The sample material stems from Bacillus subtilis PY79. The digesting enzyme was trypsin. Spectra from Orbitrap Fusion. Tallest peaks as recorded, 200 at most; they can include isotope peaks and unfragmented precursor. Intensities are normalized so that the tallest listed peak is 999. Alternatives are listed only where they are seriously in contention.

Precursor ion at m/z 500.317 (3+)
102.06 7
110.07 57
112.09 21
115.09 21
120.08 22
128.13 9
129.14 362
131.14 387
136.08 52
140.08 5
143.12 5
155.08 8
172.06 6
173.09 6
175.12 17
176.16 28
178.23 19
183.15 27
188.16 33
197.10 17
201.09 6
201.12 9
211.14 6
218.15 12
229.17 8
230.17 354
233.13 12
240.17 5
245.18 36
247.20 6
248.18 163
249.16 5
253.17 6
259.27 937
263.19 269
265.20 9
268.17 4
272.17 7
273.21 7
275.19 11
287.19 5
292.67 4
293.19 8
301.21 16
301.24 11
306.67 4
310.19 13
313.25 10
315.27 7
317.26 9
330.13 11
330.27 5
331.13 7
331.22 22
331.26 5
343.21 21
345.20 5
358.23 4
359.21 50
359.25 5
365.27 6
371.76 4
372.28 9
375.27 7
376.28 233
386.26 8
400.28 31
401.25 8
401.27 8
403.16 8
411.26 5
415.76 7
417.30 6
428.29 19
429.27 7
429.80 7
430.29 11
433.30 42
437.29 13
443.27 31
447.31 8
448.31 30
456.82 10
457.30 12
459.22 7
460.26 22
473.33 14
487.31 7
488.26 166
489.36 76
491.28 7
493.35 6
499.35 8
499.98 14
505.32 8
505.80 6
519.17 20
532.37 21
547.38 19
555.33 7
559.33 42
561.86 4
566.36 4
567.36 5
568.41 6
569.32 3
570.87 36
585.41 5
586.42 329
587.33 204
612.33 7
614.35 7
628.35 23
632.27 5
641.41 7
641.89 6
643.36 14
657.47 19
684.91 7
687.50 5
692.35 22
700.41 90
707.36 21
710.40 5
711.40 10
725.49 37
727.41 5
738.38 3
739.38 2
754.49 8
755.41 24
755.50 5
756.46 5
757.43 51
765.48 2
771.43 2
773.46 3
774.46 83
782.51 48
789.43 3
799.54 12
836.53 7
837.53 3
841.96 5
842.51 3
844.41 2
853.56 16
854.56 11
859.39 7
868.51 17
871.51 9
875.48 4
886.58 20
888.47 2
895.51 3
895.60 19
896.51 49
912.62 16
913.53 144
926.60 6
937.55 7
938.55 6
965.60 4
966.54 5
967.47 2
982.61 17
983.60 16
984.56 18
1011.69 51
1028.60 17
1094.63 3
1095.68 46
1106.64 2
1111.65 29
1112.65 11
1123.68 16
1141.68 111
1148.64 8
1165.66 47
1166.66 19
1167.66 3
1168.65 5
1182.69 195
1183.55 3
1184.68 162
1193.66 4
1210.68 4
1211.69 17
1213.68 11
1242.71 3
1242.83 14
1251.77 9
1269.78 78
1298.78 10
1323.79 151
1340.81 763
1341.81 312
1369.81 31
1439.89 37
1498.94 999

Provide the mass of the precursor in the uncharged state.
Computed: 1497.929 Da. Method: (m/z − 1.00728) × 3.

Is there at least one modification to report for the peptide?
The answer is yes: a TMT 6/10/11-plex tag on the N-terminus and a TMT 6/10/11-plex tag on K9.

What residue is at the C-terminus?
Lysine, written K.

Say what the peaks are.
102.06 -> immonium E | 112.09 -> immonium R-NH3 | 128.13 -> tag reporter | 129.14 -> tag reporter | 131.14 -> tag reporter | 230.17 -> tag ion | 245.18 -> y2++ | 331.22 -> a1 | 359.21 -> b1 | 359.25 -> y1-NH3 | 371.76 -> y4++ | 376.28 -> y1 | 400.28 -> y5++ | 456.82 -> y6++ | 460.26 -> a2 | 488.26 -> b2 | 489.36 -> y2 | 505.80 -> b7++ | 559.33 -> a3 | 561.86 -> y8-H2O++ | 568.41 -> y3-H2O | 569.32 -> b3-H2O | 570.87 -> y8++ | 586.42 -> y3 | 587.33 -> b3 | 700.41 -> b4 | 725.49 -> y4-NH3 | 757.43 -> b5 | 782.51 -> y5-NH3 | 799.54 -> y5 | 895.60 -> y6-NH3 | 896.51 -> b6-NH3 | 912.62 -> y6 | 913.53 -> b6 | 1011.69 -> y7 | 1095.68 -> a8 | 1106.64 -> b8-NH3 | 1123.68 -> b8 | 1498.94 -> prec

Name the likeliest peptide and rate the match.
[TMT6plex]-EEVIGRPIK[TMT6plex]
Confidence: 0.99

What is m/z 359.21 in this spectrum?
The ion b1 gives the peak at m/z 359.21; it corresponds to the first residue (E), charge 1+.